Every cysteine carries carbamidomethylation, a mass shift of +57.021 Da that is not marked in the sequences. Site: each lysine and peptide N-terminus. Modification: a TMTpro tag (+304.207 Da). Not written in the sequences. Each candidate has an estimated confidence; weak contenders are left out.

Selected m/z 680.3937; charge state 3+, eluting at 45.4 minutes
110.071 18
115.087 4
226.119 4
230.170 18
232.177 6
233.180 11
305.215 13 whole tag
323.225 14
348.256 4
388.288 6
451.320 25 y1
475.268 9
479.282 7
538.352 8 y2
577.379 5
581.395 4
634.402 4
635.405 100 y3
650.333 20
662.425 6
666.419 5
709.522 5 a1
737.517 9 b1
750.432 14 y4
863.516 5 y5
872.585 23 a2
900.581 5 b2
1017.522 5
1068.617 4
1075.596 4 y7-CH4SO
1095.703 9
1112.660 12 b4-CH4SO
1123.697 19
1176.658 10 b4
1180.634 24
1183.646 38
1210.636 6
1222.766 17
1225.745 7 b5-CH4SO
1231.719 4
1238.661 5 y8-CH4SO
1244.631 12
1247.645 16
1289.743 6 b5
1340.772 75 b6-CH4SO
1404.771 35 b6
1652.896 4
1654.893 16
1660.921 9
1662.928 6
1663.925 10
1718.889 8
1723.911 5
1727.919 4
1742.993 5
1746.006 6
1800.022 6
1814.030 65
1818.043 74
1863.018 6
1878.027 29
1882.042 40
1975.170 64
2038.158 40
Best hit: KYM(+15.99)ELDPSK (0.99)
Chemical formula: C73[13C]21H154N14[15N]6O26S | Calculated mass: 2038.1590 Da | Precursor error: +0.1 ppm | Matched intensity: 34% | Protein's organism: Rattus norvegicus | Measured neutral mass: 2038.159 Da

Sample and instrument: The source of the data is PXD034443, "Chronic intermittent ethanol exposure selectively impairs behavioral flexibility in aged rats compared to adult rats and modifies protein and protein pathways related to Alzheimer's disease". The material is from Rattus norvegicus. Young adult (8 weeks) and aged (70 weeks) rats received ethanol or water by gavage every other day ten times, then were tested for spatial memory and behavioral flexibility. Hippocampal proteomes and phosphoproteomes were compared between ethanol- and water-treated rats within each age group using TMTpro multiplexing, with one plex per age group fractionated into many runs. Sample conditions: material: hippocampus; time: aged (70 weeks old at start); tmt mix: ethanol gavage and water gavage rats; fraction: 7. Protein digestion was performed with trypsin. Spectra from Q Exactive HF.